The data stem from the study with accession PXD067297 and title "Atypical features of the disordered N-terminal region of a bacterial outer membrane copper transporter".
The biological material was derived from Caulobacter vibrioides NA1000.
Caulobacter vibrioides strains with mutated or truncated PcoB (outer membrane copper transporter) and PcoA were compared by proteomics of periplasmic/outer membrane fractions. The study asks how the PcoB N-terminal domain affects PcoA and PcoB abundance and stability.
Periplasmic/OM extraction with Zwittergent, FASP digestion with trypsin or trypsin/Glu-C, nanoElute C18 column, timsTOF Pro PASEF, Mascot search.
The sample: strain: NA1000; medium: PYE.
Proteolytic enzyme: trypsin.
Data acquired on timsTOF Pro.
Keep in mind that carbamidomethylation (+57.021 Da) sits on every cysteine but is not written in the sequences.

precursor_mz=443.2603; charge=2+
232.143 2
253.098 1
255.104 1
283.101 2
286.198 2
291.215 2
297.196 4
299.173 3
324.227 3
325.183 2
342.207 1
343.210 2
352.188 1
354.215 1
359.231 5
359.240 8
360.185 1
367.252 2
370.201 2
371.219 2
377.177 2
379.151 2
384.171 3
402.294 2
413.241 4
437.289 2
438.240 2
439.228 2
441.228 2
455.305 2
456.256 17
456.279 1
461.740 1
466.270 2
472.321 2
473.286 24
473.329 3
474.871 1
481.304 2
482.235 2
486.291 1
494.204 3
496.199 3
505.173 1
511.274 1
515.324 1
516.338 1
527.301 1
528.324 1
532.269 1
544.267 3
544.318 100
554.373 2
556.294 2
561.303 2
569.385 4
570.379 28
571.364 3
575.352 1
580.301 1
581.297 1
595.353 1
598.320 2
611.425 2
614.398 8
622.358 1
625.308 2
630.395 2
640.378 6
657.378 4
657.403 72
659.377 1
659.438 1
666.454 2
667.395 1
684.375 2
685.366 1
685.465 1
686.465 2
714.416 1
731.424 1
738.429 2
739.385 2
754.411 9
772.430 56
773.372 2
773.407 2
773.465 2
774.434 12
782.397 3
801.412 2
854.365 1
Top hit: LDLANALR
Confidence: very high
Lower-ranked matches: none in contention
Elemental formula: C38H68N12O12 | Precursor mass error: -2.2 ppm | Explained intensity: 62% | Bonds covered: 6 of 7 | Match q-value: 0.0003
Interpreted peaks:
internal-LAN 299.173
b3 342.207
y3 359.240
b4 413.241
y4-NH3 456.256
y4 473.286
y5-NH3 527.301
y5 544.318
b6-H2O 580.301
b6-NH3 581.297
b6 598.320
y6-NH3 640.378
y6 657.403
y7-H2O 754.411
y7 772.430